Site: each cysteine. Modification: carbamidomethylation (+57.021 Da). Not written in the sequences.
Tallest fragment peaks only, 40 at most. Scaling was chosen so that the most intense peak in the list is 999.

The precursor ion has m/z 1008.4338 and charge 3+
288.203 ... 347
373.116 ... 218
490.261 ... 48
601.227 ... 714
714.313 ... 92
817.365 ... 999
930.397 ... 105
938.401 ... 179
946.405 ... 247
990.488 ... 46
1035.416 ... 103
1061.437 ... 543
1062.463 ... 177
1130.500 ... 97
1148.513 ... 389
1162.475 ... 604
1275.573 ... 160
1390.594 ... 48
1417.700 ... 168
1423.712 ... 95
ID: QLASDDEFELPCDLDLTDEPDDSDLR
ID confidence: 0.85
Mods: only the fixed ones; Molecular formula: C125H191N31O54S; Monoisotopic mass: 3022.2873 Da; Measured neutral mass: 3022.280 Da
Assigned peaks: y7 at 817.365, internal-PCDLD at 601.227, y10 at 1162.475, y9 at 1061.437, b10 at 1148.513, y2 at 288.203, y8 at 946.405, internal-PCD at 373.116, y16(2+) at 938.401, y11 at 1275.573, b9 at 1035.416, b10-H2O at 1130.500, internal-PCDLDL at 714.313, y12 at 1390.594, y4 at 490.261

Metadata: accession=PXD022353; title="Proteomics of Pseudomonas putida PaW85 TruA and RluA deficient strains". organism=Pseudomonas putida KT2440. Sample conditions: strain: PaW85 (KT2440 isogenic); material: whole cells; genotype: rluA deletion; medium: M9 glucose + casamino acids; time: mid-log phase. Enzyme: trypsin. Acquisition was done on LTQ Orbitrap XL.